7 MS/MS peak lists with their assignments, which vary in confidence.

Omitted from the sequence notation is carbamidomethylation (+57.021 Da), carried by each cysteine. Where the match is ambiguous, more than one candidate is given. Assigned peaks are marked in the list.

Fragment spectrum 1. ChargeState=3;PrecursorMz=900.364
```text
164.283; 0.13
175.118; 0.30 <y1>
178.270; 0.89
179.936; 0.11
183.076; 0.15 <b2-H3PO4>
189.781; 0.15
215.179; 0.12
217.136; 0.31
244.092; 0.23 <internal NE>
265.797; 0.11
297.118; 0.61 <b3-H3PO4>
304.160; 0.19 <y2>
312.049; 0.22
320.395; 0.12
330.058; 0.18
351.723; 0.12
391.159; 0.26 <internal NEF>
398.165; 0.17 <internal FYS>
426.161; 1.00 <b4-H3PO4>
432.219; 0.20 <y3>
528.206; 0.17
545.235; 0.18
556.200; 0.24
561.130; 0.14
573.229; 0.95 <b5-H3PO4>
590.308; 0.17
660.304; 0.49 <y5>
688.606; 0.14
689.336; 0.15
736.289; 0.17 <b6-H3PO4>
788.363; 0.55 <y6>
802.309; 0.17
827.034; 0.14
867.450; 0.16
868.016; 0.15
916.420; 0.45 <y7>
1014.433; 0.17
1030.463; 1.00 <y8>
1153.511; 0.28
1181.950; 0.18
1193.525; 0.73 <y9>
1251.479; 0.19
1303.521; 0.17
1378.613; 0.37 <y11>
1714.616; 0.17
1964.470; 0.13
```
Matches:
1. [Acetyl]-S[Phospho]ANEFYSSGQQGQYNQQNNQER (confident)

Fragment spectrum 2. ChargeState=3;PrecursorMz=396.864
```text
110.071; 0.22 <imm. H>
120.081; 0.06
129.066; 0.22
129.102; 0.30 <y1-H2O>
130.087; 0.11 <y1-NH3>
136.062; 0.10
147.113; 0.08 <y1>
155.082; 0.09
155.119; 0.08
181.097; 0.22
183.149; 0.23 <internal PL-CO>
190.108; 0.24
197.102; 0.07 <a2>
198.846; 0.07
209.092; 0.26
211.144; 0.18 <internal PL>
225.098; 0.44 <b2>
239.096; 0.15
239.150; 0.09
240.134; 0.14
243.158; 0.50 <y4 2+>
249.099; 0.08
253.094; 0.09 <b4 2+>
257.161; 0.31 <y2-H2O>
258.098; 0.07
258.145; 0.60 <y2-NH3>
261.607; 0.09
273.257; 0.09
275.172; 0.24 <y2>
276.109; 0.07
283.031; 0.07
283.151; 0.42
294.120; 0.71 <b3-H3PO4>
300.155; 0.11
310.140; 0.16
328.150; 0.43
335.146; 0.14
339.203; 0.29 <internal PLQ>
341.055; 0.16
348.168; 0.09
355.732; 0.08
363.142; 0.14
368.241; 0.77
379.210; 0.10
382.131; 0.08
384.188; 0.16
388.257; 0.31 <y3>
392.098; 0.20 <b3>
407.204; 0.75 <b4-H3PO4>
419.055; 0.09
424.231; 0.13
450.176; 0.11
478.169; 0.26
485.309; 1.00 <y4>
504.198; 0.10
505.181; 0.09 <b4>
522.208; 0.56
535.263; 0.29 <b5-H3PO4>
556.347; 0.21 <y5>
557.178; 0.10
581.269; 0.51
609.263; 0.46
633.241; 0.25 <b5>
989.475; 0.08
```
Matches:
1. SHS[Phospho]IQAPLQK (fairly confident)

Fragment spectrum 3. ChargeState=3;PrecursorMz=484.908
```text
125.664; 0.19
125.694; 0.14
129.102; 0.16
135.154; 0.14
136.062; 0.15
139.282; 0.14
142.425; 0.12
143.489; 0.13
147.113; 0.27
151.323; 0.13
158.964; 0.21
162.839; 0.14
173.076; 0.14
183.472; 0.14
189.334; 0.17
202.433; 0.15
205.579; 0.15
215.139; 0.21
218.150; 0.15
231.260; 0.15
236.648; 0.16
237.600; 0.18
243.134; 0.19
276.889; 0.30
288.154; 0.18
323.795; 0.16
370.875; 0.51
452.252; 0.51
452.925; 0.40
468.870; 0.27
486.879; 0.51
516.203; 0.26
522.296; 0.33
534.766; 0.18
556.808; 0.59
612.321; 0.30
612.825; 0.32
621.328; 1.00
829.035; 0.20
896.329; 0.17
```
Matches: no peptide assigned

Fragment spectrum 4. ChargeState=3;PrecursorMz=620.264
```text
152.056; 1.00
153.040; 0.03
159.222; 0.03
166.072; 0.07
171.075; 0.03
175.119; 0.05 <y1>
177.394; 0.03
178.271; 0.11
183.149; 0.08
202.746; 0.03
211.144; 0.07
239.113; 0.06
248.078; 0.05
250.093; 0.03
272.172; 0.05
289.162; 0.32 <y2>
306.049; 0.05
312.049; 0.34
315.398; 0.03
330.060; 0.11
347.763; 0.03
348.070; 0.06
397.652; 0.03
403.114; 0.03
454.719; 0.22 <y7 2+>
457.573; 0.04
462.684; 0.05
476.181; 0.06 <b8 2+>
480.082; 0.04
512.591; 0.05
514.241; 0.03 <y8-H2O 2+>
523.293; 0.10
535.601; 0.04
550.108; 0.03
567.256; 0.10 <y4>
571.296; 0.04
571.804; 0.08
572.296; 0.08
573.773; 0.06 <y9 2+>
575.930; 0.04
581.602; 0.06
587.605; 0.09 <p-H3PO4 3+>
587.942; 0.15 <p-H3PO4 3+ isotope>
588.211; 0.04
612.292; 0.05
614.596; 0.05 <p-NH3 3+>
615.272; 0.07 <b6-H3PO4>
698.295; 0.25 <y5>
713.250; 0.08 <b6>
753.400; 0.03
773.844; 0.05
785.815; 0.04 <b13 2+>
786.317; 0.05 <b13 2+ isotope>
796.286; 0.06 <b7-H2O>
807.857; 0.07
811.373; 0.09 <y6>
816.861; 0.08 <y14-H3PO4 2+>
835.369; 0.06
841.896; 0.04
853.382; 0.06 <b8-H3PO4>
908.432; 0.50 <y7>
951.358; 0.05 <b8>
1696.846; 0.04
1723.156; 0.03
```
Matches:
1. KS[Phospho]SNTDTHPLMYDNR (tentative)
2. KSS[Phospho]NTDTHPLMYDNR (doubtful)
3. KSSNT[Phospho]DTHPLMYDNR (doubtful)
The fragments leave the site open.

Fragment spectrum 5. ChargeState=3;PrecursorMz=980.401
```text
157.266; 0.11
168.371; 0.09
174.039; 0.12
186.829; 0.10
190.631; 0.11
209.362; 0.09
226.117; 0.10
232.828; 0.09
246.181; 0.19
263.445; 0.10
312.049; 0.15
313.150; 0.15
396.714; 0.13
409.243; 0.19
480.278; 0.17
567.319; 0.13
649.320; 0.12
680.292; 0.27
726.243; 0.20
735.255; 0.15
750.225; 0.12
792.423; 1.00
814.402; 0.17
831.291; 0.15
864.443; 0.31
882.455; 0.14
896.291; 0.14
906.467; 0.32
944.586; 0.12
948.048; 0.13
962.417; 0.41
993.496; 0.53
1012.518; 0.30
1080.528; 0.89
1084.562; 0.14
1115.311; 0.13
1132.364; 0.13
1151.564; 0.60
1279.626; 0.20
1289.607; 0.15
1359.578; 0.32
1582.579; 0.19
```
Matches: unidentified

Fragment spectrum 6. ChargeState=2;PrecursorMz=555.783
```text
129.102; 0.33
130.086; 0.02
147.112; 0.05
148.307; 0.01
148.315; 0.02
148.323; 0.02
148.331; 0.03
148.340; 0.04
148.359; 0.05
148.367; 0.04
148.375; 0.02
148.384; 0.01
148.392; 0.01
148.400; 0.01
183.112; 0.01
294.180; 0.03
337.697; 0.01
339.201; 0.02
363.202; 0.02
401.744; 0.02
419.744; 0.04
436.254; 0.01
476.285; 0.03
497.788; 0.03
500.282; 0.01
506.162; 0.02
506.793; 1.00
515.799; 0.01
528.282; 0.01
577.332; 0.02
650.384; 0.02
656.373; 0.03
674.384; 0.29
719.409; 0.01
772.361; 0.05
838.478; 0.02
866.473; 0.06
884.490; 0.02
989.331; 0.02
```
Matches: no peptide assigned

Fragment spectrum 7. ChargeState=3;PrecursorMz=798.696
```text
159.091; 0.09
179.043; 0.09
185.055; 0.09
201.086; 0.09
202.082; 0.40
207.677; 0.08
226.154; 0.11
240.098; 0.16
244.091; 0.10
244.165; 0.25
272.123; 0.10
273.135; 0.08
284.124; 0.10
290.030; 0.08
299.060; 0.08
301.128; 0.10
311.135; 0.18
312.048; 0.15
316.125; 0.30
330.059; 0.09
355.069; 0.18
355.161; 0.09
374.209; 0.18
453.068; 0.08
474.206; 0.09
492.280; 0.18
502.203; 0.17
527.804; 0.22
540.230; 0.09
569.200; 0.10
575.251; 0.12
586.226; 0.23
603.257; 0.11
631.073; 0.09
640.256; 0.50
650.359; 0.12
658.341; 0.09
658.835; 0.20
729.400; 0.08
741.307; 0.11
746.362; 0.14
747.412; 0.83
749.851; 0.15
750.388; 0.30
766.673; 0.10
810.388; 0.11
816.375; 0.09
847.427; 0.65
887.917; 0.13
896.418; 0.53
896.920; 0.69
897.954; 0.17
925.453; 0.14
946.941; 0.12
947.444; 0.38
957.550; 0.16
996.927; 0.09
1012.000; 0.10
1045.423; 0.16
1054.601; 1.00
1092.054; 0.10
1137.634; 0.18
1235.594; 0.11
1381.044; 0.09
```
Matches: no reliable match

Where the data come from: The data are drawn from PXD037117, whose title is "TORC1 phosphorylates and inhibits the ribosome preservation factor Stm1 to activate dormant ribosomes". Species listed for the study: Saccharomyces cerevisiae and Homo sapiens. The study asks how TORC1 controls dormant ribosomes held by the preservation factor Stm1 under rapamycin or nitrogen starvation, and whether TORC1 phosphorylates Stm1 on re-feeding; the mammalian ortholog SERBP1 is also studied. The peptides were measured on Orbitrap Fusion Lumos.